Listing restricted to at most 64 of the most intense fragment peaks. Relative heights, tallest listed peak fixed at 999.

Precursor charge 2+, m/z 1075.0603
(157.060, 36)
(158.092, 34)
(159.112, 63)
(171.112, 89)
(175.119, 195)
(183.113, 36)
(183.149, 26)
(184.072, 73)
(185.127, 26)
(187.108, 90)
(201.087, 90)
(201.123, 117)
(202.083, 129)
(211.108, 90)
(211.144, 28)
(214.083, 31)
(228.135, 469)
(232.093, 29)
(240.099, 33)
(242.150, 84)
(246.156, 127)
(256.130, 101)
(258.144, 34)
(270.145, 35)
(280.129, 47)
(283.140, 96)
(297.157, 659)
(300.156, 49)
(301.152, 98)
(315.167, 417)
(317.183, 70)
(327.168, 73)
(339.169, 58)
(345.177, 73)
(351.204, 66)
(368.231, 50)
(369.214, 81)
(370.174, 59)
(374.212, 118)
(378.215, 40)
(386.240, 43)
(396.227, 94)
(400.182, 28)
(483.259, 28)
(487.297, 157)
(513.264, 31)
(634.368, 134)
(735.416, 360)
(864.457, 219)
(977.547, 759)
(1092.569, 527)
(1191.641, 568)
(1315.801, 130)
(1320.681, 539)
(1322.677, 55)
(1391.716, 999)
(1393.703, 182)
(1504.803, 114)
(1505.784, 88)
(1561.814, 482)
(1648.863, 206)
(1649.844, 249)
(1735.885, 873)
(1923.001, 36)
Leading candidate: INSVSSGLAEVDLETFLQAR
Probability: 0.99
Mass error: -0.1 ppm
Intensity explained: 84%
Backbone bonds with an ion: 18 of 19
Organism: Mus musculus
Measured neutral mass: 2148.106 Da
Stretches of unproven order: I1-N2
Fragment matches: y1-NH3 158.092, SV-CO internal 159.112, GL internal 171.112, y1 175.119, NS-H2O internal 184.072, LA internal 185.127, SV internal 187.108, AE internal 201.087, NS internal 202.083, b2-NH3 211.108, SSG-H2O internal 214.083, b2 228.135, SSG internal 232.093, LQ internal 242.150, y2 246.156, SGL internal 258.144, NSV-H2O internal 283.140, b3-H2O 297.157, AEV internal 300.156, NSV internal 301.152, b3 315.167, SSGL internal 345.177, y3 374.212, b4-H2O 396.227, b5-H2O 483.259, y4 487.297, y5 634.368, y6 735.416, y7 864.457, y8 977.547, y9 1092.569, y10 1191.641, y11 1320.681, y12 1391.716, y13 1504.803, y14 1561.814, y15 1648.863, y16 1735.885

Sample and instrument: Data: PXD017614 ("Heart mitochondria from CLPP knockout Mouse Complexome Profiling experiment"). Biological source: Mus musculus. Sample conditions: material: heart mitochondria; extract: digitonin, BN-PAGE gel slices. The protease used was trypsin. Measured on Q Exactive. These are deconvoluted peaks, so an ion of higher charge, the precursor included, can appear at its 1+ m/z.